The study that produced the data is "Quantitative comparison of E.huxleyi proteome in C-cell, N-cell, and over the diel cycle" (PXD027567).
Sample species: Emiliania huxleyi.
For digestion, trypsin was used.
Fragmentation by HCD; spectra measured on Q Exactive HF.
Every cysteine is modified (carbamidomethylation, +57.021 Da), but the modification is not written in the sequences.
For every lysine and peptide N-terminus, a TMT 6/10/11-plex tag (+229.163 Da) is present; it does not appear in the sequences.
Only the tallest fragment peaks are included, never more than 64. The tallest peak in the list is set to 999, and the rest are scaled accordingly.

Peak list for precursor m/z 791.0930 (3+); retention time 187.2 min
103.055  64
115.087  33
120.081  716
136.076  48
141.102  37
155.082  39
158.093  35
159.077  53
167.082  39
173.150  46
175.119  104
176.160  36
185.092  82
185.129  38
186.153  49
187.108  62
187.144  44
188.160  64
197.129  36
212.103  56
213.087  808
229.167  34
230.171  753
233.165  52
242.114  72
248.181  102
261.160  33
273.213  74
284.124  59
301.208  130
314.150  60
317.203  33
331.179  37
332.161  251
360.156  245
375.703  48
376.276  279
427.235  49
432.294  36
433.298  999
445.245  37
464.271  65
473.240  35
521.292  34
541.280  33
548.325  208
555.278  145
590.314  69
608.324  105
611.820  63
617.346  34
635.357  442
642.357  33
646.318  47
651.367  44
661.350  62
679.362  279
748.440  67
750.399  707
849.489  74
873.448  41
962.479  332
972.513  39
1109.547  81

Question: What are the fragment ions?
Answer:
376.28  y1 +K
433.30  y2 +G
548.33  y3 +D
635.36  y4 +S
748.44  y5 +I
849.49  y6 +T
301.21  b1 +A
464.27  b2 +Y
521.29  b3 +G
608.32  b4 +S
679.36  b5 +A
750.40  b6 +A
962.48  b8 +PD
1109.55  b9 +F
617.35  y4-H2O
590.31  b4-H2O
661.35  b5-H2O
273.21  a1
651.37  a5
159.08  int(SA)
185.09  int(PD-CO)
185.13  int(LA)
213.09  int(PD)
233.17  int(FL-CO)
261.16  int(FL)
284.12  int(APD)
360.16  int(PDF)
473.24  int(PDFL)
120.08  immonium F
136.08  immonium Y
230.17  whole tag

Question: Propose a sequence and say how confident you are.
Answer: AYGSAAPDFLAASATISDGK - 0.99

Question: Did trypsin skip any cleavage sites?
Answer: None were missed.

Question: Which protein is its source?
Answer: Uncharacterized protein (EMIHUDRAFT_463656, R1EMN8), residues 32 to 51.

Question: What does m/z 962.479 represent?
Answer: mz=962.479; ion=b8; description=the first 8 residues (AYGSAAPD), charge 1+